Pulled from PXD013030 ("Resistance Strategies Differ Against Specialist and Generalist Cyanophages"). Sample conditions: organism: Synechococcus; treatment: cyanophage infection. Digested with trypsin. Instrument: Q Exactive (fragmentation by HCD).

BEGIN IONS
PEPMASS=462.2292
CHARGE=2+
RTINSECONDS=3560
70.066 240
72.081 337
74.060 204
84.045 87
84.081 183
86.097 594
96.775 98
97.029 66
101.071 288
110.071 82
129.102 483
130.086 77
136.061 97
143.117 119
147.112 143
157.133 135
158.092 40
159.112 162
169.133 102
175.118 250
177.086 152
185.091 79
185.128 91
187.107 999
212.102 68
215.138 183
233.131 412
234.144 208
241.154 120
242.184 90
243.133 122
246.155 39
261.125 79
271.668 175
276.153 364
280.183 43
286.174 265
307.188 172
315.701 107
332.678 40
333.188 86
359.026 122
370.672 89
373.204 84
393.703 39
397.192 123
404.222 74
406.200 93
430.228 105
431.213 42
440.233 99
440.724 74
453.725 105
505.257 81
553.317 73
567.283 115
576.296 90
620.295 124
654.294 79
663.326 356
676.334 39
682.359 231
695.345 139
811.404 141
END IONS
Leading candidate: M(ox)ISAGVDSK (prob. 0.99)
Modified residues: oxidation on M1
Formula: C37H66N10O15S
Explained intensity: 31%
Cleavages seen: 5 of 8
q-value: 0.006
Labelled peaks:
86.097: imm(L/I)
129.102: y1-H2O
233.131: a2
663.326: y7
72.081: imm(V)
234.144: y2
84.081: imm(K-NH3)
147.112: y1
430.228: y4-H2O
576.296: y6
505.257: y5
261.125: b2
130.086: y1-NH3
431.213: y4-NH3